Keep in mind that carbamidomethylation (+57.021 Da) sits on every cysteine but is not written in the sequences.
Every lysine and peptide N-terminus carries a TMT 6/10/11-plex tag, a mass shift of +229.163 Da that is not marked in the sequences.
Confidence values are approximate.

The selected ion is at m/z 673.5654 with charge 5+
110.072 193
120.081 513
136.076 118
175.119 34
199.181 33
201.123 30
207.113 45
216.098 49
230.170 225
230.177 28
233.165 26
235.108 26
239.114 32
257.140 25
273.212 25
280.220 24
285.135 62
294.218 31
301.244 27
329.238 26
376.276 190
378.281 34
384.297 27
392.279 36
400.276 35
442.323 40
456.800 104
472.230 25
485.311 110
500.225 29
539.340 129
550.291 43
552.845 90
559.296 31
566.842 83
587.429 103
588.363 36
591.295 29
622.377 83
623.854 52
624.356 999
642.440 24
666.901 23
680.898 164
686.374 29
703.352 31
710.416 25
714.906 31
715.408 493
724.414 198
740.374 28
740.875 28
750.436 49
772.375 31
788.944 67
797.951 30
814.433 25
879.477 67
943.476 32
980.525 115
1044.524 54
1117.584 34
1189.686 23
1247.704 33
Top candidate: KPVEGYDISFLITNFHTEQM(+15.99)YK (confidence 0.99)
PTMs: oxidation on M20 | Calculated mass: 3362.7829 Da | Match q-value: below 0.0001 | Protein match: Actin-related protein 2/3 complex subunit 4 (ARPC4, P59998) | Protein positions: 107-128 | Species: Homo sapiens
Fragment matches: 376.28 y1 +K; 539.34 y2 +Y; 686.37 y3 +M(+15.99); 814.43 y4 +Q; 943.48 y5 +E; 1044.52 y6 +T; 591.30 y7 2+ +H; 772.38 y10 2+ +TNF; 587.43 b1 +K; 294.22 b1 2+; 392.28 b3 2+ +PV; 456.80 b4 2+ +E; 485.31 b5 2+ +G; 566.84 b6 2+ +Y; 1247.70 b7 +D; 624.36 b7 2+; 680.90 b8 2+ +I; 724.41 b9 2+ +S; 797.95 b10 2+ +F; 622.38 y3-CH4SO; 750.44 y4-CH4SO; 879.48 y5-CH4SO; 980.53 y6-CH4SO; 1117.58 y7-CH4SO; 559.30 y7-CH4SO 2+; 740.37 y10-CH4SO 2+; 715.41 b9-H2O 2+; 788.94 b10-H2O 2+; 201.12 internal-IS; 207.11 internal-SF-CO; 216.10 internal-TN; 235.11 internal-SF; 239.11 internal-HT; 257.14 internal-FH-CO; 285.14 internal-FH; 500.23 internal-TNFH; 110.07 H immonium; 120.08 F immonium; 136.08 Y immonium; 230.17 whole tag; 740.88 y10-CH4SO 2+ isotope

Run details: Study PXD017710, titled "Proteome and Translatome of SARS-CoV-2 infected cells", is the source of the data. The sample comes from Homo sapiens. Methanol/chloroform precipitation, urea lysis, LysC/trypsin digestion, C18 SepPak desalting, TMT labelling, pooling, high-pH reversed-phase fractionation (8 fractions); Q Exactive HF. Sample details: run type: fraction series; material: cells; fraction: 7. Enzyme used for proteolysis: trypsin. Acquisition: HCD on Q Exactive HF.